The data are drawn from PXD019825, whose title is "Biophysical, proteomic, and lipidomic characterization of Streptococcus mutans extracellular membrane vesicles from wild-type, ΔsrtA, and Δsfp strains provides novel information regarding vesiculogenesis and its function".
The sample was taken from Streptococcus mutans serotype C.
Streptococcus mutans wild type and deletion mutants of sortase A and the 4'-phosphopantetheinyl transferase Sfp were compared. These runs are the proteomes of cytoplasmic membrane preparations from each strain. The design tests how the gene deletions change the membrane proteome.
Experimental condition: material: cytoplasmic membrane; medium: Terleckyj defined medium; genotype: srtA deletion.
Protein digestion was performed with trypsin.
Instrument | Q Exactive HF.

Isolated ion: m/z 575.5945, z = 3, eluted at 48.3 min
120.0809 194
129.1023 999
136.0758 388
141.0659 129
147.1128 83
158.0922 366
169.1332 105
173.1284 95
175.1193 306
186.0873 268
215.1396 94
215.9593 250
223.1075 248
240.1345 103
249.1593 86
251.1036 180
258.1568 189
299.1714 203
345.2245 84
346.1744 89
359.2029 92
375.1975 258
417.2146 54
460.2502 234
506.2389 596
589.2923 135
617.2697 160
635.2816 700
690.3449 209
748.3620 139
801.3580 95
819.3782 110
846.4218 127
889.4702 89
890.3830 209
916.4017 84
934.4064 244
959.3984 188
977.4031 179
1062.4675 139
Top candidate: GGIMHSYSGSLEMAER
P(correct): 90%
Precursor error: -2.4 ppm | Organism: Streptococcus mutans | Neutral mass: 1723.762 Da
Fragment ions:
| m/z | ion |
|---|---|
| 635.2816 | y5 |
| 506.2389 | y4 |
| 136.0758 | imm. Y |
| 158.0922 | y1-NH3 |
| 175.1193 | y1 |
| 375.1975 | y3 |
| 223.1075 | int. SY-CO |
| 890.3830 | b9 |
| 959.3984 | b10-H2O |
| 251.1036 | int. SY |
| 977.4031 | b10 |
| 617.2697 | y5-H2O |
| 748.3620 | y6 |